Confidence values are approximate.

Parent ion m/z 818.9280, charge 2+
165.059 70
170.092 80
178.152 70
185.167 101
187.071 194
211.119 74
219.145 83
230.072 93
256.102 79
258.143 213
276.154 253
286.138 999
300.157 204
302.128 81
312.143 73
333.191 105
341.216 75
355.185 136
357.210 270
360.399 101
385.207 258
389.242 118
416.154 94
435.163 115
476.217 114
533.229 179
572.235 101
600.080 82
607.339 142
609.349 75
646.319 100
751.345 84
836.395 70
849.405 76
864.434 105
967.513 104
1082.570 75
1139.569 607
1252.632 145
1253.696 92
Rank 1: GEVVIGDGGFVFALEK
Reliability: 99%
Mods: none; Molecular formula: C76H117N17O23; Calculated monoisotopic mass: 1635.8508 Da; Mass error: -5.7 ppm; Intensity explained: 55%; Backbone bonds with an ion: 9 of 15; Neutral mass: 1635.841 Da
Peak labels: 187.071 is b2, 258.143 is a3, 276.154 is y2, 286.138 is b3, 357.210 is a4, 385.207 is b4, 389.242 is y3, 607.339 is y5, 967.513 is y9, 1082.570 is y10, 1139.569 is y11, 1252.632 is y12

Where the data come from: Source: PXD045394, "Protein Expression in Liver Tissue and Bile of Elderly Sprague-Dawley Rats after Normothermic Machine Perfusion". The sample under study is from Rattus norvegicus. Sample details: strain: Sprague-Dawley; material: liver tissue. Digested with trypsin. Data were collected on impact II.